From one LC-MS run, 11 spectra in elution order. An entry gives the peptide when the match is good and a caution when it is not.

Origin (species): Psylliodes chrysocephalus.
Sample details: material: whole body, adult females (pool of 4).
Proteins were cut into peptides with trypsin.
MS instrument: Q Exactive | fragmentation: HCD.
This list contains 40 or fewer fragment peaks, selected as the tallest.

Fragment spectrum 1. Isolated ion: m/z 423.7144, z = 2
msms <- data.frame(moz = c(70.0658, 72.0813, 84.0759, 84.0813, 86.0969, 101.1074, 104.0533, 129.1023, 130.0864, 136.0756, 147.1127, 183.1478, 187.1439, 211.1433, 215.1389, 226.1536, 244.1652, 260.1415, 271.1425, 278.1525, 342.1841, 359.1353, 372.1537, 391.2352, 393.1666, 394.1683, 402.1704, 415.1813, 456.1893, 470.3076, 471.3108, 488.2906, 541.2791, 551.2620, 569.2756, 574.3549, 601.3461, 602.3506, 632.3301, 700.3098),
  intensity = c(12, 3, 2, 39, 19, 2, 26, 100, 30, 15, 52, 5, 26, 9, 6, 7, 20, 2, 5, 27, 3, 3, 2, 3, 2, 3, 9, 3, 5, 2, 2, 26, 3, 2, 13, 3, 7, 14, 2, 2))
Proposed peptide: C(pyrocam)SKPIMK (low, 60%); anything else (low, 40%)
Annotated peaks:
129.1023: y1-18
147.1127: y1
84.0813: immonium K-17
130.0864: y1-17
278.1525: y2
488.2906: y4
104.0533: immonium M
86.0969: immonium L/I
569.2756: b5
70.0658: immonium P
211.1433: PI internal
226.1536: KP internal
456.1893: b4
183.1478: PI-28 internal
342.1841: PIM internal
391.2352: y3
541.2791: a5
359.1353: b3
551.2620: b5-18
700.3098: b6
101.1074: immonium K
260.1415: y2-18

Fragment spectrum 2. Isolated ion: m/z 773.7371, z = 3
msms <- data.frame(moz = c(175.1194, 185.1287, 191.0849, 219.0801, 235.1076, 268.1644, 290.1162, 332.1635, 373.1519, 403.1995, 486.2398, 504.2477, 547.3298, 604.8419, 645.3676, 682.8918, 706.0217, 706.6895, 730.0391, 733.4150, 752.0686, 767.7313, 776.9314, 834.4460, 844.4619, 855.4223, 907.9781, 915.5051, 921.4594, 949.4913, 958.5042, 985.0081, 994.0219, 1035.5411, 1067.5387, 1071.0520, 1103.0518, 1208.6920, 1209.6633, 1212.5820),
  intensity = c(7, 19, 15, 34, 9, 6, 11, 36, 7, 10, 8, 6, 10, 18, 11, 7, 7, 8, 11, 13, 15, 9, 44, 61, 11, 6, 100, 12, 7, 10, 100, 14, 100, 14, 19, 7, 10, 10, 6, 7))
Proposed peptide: IAM(ox)ATFDSTRPPVAAGATGLAQR at M+1 (high, 99%)
Annotated peaks:
907.9781: y18^2+
994.0219: y20^2+
958.5042: y19^2+
834.4460: y17^2+
776.9314: y16^2+
332.1635: b3
219.0801: AM(ox) internal
1067.5387: y21^2+
185.1287: b2
604.8419: y13^2+
191.0849: AM(ox)-28 internal
752.0686: p-64^3+
985.0081: y20-18^2+
1035.5411: y21-64^2+
733.4150: y15^2+
915.5051: y10
290.1162: AM(ox)A internal
844.4619: y9
645.3676: y6
949.4913: y19-18^2+
1103.0518: y22^2+
403.1995: b4
767.7313: p-17^3+
486.2398: b5-18
682.8918: y14^2+
175.1194: y1
1071.0520: y22-64^2+
268.1644: b3-64
504.2477: b5

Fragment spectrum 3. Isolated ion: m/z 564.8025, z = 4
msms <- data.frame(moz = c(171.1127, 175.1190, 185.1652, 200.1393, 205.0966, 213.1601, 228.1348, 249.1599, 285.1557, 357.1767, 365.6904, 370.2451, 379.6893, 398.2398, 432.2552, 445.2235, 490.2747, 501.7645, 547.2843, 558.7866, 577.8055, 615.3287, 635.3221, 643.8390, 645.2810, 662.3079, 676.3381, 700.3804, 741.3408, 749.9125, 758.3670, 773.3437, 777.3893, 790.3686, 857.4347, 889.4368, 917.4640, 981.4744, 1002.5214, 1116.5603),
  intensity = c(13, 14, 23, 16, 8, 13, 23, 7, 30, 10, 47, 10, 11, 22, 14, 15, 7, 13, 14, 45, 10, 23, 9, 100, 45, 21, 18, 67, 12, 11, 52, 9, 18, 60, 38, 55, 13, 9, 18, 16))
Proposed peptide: GDTKNELVLGLNLVQDDKER (medium, 75%); anything else (very low, 25%)
Annotated peaks:
643.8390: y11^2+
700.3804: y12^2+
790.3686: y6
889.4368: y7
758.3670: b7
645.2810: b6
558.7866: y9^2+
857.4347: b8
285.1557: GLN internal
228.1348: LN internal
185.1652: LV-28 internal
615.3287: y10^2+
398.2398: LGLN internal
662.3079: y5
1002.5214: y8
200.1393: LN-28 internal
1116.5603: y9
445.2235: y7^2+
175.1190: y1
432.2552: y3
547.2843: y4
501.7645: y8^2+
213.1601: LV internal
171.1127: LG internal
741.3408: b7-17
749.9125: y13^2+
379.6893: b7^2+
357.1767: NEL internal
635.3221: y11-17^2+
773.3437: y6-17

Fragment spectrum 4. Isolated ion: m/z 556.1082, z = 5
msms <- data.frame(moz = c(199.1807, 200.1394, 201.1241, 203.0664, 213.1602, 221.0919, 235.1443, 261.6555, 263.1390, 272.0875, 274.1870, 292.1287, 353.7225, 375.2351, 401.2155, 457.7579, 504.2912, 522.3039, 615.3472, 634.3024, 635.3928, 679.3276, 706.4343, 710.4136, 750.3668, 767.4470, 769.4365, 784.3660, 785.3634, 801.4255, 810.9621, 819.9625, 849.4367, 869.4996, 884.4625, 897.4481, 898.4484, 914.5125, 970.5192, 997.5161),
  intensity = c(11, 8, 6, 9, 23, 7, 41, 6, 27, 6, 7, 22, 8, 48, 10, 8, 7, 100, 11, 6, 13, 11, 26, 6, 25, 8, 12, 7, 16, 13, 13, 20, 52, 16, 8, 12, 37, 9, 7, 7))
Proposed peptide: KKGETAWIVAKPEVTVSDSNIFTVR at M+1 (fairly high, 90%)
Annotated peaks:
522.3039: y4
375.2351: y3
213.1602: IV internal
819.9625: b15^2+
869.4996: b16^2+
810.9621: b15-18^2+
801.4255: b7
635.3928: y5
769.4365: b14^2+
615.3472: b6
401.2155: b7^2+
914.5125: b8
203.0664: SD internal
200.1394: AK internal
457.7579: b8^2+
504.2912: y4-18
274.1870: y2
970.5192: b18^2+
201.1241: VT internal
261.6555: y4^2+

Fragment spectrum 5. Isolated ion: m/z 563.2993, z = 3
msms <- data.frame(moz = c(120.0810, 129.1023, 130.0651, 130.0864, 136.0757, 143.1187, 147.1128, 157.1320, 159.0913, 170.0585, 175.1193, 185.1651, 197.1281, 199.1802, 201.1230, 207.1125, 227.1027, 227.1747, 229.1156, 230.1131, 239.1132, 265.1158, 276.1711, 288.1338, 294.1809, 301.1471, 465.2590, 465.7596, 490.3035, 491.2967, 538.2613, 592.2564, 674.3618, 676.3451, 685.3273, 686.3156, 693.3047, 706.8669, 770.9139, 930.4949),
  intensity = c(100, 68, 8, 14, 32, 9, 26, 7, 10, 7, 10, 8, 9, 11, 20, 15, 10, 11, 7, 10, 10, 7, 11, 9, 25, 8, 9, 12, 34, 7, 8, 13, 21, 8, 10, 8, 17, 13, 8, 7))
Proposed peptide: FKEETTIDLVPVFK, carrying a sodium ion in place of a proton (+21.982 Da) at an undetermined site (low, 40%); anything else (low, 60%)
Annotated peaks:
120.0810: immonium F
129.1023: y1-18
490.3035: y4
147.1128: y1
294.1809: y2
130.0864: y1-17
706.8669: y12^2+
276.1711: b2
197.1281: y3^2+
770.9139: y13^2+

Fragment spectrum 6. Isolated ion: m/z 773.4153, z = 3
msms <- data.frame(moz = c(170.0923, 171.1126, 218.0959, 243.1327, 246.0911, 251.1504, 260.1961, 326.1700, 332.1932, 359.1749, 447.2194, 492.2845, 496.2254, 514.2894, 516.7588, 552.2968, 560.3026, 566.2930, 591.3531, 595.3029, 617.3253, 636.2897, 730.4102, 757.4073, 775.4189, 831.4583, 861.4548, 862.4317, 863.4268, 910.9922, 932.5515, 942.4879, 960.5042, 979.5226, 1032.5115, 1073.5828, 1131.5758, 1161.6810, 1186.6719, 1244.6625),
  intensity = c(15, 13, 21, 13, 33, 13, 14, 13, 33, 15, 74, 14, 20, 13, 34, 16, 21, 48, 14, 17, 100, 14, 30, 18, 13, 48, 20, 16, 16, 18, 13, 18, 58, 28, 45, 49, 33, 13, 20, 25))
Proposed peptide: NMIHVSTDEKDLELVVTMIK at M+3 (fairly high, 90%)
Annotated peaks:
246.0911: b2
218.0959: a2
595.3029: b5
359.1749: b3
492.2845: y4
591.3531: y5
260.1961: y2
932.5515: y8

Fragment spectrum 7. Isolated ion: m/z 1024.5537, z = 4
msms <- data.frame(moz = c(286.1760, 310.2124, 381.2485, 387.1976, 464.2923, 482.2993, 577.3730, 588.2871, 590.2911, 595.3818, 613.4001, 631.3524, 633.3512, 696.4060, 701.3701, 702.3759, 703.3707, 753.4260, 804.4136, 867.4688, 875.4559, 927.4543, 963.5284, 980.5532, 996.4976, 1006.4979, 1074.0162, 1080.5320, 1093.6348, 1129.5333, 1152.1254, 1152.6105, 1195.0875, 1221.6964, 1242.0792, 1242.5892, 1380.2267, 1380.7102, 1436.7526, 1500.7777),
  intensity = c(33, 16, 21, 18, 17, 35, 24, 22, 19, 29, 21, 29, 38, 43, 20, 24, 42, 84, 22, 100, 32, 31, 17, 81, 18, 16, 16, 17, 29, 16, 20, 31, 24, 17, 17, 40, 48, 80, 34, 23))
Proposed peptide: LATITIIDPATGKQETVQGHIDPSSGQIQILNGPVIDPR at M+2 (fairly high, 85%); anything else (very low, 15%)
Annotated peaks:
867.4688: y8
753.4260: y7
980.5532: y9
1380.2267: b27^2+
696.4060: y6
482.2993: b5-18
1436.7526: b28^2+
286.1760: b3
1093.6348: y10
595.3818: b6-18
1500.7777: b29^2+
381.2485: b4-18
613.4001: b6
1152.1254: b22^2+
387.1976: y3
963.5284: y9-17
1221.6964: y11
310.2124: PVI internal

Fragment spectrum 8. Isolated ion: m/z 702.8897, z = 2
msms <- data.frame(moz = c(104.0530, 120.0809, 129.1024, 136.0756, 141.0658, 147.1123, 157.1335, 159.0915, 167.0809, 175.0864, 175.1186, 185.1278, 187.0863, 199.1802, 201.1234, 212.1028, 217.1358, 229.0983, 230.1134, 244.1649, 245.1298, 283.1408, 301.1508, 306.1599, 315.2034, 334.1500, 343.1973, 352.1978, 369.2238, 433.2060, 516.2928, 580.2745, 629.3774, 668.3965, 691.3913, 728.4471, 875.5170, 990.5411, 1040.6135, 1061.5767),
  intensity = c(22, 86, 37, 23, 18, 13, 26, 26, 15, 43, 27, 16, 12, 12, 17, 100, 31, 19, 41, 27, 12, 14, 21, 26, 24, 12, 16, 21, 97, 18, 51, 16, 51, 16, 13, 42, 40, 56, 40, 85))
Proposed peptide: GTAIADFVIFPPR at M+1 (high, 99%)
Annotated peaks:
212.1028: b3-18
369.2238: y3
120.0809: immonium F
1061.5767: y9
990.5411: y8
516.2928: y4
629.3774: y5
728.4471: y6
230.1134: b3
875.5170: y7
175.1186: y1
157.1335: AI-28 internal
315.2034: a4
352.1978: y3-17
141.0658: b2-18
433.2060: ADFV internal
185.1278: AI internal
343.1973: b4
245.1298: FP internal

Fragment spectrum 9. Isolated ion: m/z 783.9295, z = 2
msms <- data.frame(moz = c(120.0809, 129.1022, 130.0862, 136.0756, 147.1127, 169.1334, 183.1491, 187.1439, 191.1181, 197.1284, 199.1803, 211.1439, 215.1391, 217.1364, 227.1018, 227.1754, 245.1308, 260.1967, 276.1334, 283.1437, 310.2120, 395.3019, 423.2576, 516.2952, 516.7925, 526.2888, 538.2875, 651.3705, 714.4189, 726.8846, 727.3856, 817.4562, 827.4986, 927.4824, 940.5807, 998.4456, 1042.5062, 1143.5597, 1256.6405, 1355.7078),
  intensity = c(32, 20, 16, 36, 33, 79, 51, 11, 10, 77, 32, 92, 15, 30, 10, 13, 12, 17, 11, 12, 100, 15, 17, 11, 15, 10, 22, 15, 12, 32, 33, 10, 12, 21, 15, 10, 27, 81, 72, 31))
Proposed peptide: LPVLTDFEIDYIK at M+1 (high, 99%)
Annotated peaks:
310.2120: b3
211.1439: b2
1143.5597: y9
169.1334: PV-28 internal
197.1284: PV internal
1256.6405: y10
183.1491: a2
136.0756: immonium Y
727.3856: y12^2+ isotope
147.1127: y1
120.0809: immonium F
726.8846: y12^2+
1355.7078: y11
1042.5062: y8
538.2875: y4
927.4824: y7
129.1022: y1-18
423.2576: y3
260.1967: y2
130.0862: y1-17
215.1391: LT internal
651.3705: y5
187.1439: LT-28 internal
526.2888: PVLTD internal

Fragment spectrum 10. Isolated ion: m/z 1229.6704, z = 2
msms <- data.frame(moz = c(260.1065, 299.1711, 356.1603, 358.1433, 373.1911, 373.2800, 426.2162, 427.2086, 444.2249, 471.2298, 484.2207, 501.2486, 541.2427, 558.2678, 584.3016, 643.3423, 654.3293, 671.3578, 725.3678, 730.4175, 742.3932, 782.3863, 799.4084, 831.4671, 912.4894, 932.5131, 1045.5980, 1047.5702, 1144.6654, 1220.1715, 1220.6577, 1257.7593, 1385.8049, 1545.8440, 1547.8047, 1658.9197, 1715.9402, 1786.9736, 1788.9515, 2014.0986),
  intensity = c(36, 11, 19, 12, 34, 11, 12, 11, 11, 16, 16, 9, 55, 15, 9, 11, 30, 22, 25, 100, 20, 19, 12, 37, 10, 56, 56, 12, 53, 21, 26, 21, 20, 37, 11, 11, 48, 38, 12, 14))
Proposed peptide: QMLAGGLAGLC(cam)QIVITTPMELLK at M+1 (high, 99%)
Annotated peaks:
730.4175: y6
932.5131: y8
1045.5980: y9
541.2427: b6-17
1144.6654: y10
1715.9402: y15
1786.9736: y16
1545.8440: y13
831.4671: y7
260.1065: b2
373.1911: b3
654.3293: b7-17
1220.6577: p-17^2+
725.3678: b8-17
671.3578: b7
1220.1715: p-18^2+
1257.7593: y11
1385.8049: y12
742.3932: b8
356.1603: b3-17
782.3863: b9-17
484.2207: b5-17
471.2298: PMEL internal
558.2678: b6
2014.0986: y19
358.1433: PME internal
799.4084: b9
426.2162: b4-18
1658.9197: y14
373.2800: y3
299.1711: LAGG internal
444.2249: b4
912.4894: b10
501.2486: b5

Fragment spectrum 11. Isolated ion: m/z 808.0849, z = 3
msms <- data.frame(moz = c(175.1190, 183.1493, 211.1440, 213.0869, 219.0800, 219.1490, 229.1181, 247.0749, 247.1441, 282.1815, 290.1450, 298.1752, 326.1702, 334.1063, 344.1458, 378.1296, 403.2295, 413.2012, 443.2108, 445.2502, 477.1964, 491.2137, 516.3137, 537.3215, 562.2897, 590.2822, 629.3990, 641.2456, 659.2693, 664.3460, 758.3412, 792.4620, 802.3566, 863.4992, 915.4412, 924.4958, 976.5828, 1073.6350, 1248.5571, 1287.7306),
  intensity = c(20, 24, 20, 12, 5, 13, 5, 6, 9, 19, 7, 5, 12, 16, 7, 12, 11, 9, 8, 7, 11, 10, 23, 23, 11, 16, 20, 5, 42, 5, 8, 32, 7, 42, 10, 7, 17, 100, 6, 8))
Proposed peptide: VFDDLPDISMDVPLAYIILDR at M+2 (high, 99%)
Annotated peaks:
1073.6350: y9
863.4992: y7
659.2693: PDISMD internal
792.4620: y6
183.1493: LP-28 internal
516.3137: y4
537.3215: y9^2+
175.1190: y1
629.3990: y5
211.1440: LP internal
282.1815: PLA internal
976.5828: y8
334.1063: SMD internal
590.2822: b5
219.1490: a2
326.1702: DLP internal
213.0869: PD internal
378.1296: FDD internal
403.2295: y3
562.2897: a5
477.1964: b4
915.4412: b8
491.2137: FDDL internal
247.1441: b2
413.2012: PDIS internal
1287.7306: y11
802.3566: b7
290.1450: y2
344.1458: DDL internal
247.0749: MD internal
219.0800: SM internal
229.1181: DL internal